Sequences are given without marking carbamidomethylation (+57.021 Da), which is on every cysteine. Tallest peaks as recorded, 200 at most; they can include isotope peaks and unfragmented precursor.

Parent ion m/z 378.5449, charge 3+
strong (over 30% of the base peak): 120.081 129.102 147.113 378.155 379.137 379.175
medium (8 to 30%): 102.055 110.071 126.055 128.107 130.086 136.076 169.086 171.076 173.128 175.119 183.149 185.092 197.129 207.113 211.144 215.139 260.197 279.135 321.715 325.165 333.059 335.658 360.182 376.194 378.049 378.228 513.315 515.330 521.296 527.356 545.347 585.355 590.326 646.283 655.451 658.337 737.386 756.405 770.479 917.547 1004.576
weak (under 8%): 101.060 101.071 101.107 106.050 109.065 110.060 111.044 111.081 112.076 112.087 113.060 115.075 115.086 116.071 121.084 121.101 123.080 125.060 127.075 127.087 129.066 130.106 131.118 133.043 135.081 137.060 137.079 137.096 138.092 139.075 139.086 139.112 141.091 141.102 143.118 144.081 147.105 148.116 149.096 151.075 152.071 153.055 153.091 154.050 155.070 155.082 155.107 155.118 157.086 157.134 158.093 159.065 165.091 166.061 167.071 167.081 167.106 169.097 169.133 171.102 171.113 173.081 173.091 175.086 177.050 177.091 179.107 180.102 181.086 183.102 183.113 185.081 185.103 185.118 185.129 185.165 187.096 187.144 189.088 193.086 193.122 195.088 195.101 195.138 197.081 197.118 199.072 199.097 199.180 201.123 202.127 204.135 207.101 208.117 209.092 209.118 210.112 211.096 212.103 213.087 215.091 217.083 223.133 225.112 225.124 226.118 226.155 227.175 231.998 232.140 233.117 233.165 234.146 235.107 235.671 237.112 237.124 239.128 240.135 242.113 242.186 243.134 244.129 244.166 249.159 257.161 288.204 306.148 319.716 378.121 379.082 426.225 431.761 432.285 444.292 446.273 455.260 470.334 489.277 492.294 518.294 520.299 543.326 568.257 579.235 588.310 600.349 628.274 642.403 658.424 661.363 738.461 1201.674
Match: ESFDKGPIIK
Assignment confidence: 99%
Formula: C52H84N12O16; Theoretical neutral mass: 1132.6128 Da; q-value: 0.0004; Residues the ladder does not order: none
Fragment assignments:
* 120.081 = imm. F
* 129.102 = y1-H2O
* 147.113 = y1
* 770.479 = y7
* 130.086 = y1-NH3
* 917.547 = y8
* 260.197 = y2
* 527.356 = y5
* 655.451 = y6
* 102.055 = a1
* 646.283 = b6-H2O
* 1004.576 = y9
* 235.671 = y4^2
* 199.072 = b2-H2O
* 121.084 = imm. F isotope
* 470.334 = y4
* 319.716 = y6-NH3^2
* 148.116 = y1 isotope
* 187.144 = y3^2
* 130.106 = y1-H2O isotope
* 242.186 = y2-H2O
* 217.083 = b2
* 189.088 = a2
* 101.107 = imm. K

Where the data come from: Sample source (organism): Nicotiana benthamiana. The sample: material: leaf nuclear fractions and isolated Cajal bodies; extract: fluorescence-activated sorted nuclei and particles, crosslink reversed; method: label-free, Orbitrap Exploris 480, top20 HCD; pooled peak list. enzyme=trypsin. These are deconvoluted peaks, so an ion of higher charge, the precursor included, can appear at its 1+ m/z.